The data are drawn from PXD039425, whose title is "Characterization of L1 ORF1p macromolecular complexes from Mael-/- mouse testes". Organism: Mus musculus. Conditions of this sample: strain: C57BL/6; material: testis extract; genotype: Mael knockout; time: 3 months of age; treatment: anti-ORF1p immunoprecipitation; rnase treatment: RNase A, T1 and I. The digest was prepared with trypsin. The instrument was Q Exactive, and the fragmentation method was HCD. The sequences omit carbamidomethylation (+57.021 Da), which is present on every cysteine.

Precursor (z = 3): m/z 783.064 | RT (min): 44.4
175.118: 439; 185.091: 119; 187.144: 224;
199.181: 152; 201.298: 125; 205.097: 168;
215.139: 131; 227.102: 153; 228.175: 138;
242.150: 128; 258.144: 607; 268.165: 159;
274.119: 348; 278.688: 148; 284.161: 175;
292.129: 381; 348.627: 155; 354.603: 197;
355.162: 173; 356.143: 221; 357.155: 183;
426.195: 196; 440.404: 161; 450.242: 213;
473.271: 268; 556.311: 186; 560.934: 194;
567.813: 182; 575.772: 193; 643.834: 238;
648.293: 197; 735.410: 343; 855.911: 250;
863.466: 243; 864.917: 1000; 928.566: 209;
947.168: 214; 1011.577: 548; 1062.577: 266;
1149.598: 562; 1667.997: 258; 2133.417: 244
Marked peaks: 864.917 = y16++, 258.144 = internal GSL, 1149.598 = y11, 175.118 = y1, 292.129 = b3, 274.119 = b3-H2O, 735.410 = y6, 1062.577 = y10, 855.911 = y16-H2O++, 863.466 = y8, 643.834 = y12++, 187.144 = internal LT-CO, 356.143 = internal PEE, 450.242 = y3, 205.097 = b2, 227.102 = internal PE, 215.139 = internal LT
Match: FGSLTLPEESHSAQGASVVFQR (confidence 0.90)
PTMs: none; Matched intensity: 54%; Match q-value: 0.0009; Measured neutral mass: 2346.170 Da
Probably mixed in: LGASNLPAGISLPASAK/2 at m/z 783.94, with 242.150 = b3, 473.271 = y5, 556.311 = b6, 1011.577 = y11